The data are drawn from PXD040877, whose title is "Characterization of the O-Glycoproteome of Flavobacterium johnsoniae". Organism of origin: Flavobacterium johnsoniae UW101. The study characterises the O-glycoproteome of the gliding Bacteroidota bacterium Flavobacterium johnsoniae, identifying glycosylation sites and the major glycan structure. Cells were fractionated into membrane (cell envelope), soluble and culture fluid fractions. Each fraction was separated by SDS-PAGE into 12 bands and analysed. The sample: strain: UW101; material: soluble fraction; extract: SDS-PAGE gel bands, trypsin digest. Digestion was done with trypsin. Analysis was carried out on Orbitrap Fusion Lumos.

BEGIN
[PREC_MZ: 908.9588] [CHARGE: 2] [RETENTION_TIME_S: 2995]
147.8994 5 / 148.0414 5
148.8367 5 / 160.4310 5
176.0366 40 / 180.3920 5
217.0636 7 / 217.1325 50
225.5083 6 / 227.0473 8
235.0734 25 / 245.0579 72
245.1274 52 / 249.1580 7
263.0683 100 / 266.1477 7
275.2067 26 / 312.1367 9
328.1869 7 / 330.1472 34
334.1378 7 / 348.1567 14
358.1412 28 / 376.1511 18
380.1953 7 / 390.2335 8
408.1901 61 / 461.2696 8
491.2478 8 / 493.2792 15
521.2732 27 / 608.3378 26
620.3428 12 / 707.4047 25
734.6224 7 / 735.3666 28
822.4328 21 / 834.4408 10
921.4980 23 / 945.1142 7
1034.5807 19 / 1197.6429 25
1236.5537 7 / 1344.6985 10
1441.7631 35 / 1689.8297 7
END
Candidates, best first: {"[Formyl]-M[Oxidation]SLPFYIVDVFADKK": "90%"}
PTMs: formylation on the N-terminus and oxidation on M1 | Elemental formula: C86H129N17O24S | Calculated monoisotopic mass: 1815.9117 Da | Precursor error: -4.8 ppm | Share of listed intensity explained: 82% | Organism: Flavobacterium johnsoniae
Annotated peaks: 148.04 = a1, 176.04 = b1, 217.13 = internal PF-CO, 235.07 = a2, 245.06 = b2-H2O, 245.13 = internal PF, 263.07 = b2, 275.21 = y2, 328.19 = internal IVD, 334.14 = internal FAD, 348.16 = a3, 358.14 = b3-H2O, 376.15 = b3, 390.23 = y3, 408.19 = internal PFY, 461.27 = y4, 491.25 = internal YIVD, 521.27 = internal LPFY, 608.34 = y5, 620.34 = internal PFYIV, 707.40 = y6, 735.37 = internal PFYIVD, 822.43 = y7, 921.50 = y8, 1034.58 = y9, 1197.64 = y10, 1441.76 = y12